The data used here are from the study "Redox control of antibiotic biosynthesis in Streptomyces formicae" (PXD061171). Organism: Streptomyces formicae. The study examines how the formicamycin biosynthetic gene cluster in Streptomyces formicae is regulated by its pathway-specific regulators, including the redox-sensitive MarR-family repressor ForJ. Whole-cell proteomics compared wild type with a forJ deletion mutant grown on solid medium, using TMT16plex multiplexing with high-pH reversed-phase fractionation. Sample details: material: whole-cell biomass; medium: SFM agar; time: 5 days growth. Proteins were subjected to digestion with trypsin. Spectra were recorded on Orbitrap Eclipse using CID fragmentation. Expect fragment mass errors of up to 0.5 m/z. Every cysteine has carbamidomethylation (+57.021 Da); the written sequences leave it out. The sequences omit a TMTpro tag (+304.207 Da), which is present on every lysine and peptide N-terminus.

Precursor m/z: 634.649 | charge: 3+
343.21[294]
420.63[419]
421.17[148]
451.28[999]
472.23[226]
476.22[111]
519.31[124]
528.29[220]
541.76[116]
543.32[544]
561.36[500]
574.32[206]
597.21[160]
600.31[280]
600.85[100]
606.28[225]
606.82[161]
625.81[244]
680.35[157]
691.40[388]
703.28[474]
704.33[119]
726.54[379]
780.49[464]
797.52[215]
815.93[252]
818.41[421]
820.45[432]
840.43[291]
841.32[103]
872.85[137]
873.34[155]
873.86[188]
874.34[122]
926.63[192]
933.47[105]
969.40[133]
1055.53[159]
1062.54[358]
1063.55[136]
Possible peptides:
1. ASIDELEHCAEAPR (prob. 0.99)
Mods: only the fixed ones; Chemical formula: C73[13C]7H129N21[15N]2O28S; Share of listed intensity explained: 54%; Backbone bonds with an ion: 9 of 13; From protein: Transcriptional regulator, GntR family (KY5_7941, A0A291QMM7); Neutral mass: 1900.925 Da
Ion assignments: 343.21 y3; 420.63 y7++; 472.23 y4; 476.22 y8-H2O++; 541.76 y9++; 543.32 y5; 600.31 b8++; 606.28 y10++; 680.35 b9++; 691.40 b4; 703.28 y6; 704.33 y6 isotope; 780.49 b11++; 815.93 b12++; 820.45 b5; 840.43 y7; 841.32 y7 isotope; 933.47 b6; 969.40 y8; 1062.54 b7; 1063.55 b7 isotope